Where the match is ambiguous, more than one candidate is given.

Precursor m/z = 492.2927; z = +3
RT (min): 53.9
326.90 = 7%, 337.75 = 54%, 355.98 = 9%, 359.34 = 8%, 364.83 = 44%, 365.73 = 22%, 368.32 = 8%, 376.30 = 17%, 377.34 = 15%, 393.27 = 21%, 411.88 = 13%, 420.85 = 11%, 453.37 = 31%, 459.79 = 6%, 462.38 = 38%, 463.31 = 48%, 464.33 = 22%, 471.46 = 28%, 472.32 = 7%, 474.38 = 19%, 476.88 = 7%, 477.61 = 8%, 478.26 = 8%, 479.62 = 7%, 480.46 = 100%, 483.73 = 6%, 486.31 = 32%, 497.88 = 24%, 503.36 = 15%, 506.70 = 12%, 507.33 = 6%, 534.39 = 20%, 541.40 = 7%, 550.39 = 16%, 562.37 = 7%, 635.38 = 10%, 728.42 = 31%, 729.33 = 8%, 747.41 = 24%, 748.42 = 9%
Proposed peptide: [TMT6plex]-LHATTSTASK[TMT6plex], high, 99%
Elemental formula: C58[13C]8H113N15[15N]2O20 | Theoretical neutral mass: 1473.8557 Da | Precursor mass error: +0.4 ppm | Share of listed intensity explained: 46% | Protein's organism: Homo sapiens | Observed mass: 1473.856 Da | Residues the ladder does not order: L1-H2, A3-T4, T5-S6
Fragment ions: b4²⁺ (326.90); y1-NH3 (359.34); b5-H2O²⁺ (368.32); y1 (376.30); b6-H2O²⁺ (411.88); b6²⁺ (420.85); y2 (463.31); b7²⁺ (471.46); b2 (480.46); precursor-H2O³⁺ (486.31); b8-H2O²⁺ (497.88); b8²⁺ (506.70); y3 (534.39); b9-H2O²⁺ (541.40); b9²⁺ (550.39); y4 (635.38)

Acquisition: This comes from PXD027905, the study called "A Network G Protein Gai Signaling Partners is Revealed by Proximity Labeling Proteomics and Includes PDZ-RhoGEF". The biological source of the sample is Homo sapiens. enzyme=trypsin. Spectra were recorded on Orbitrap Fusion using CID fragmentation. Low-resolution MS/MS; allow 0.5 m/z on fragment masses.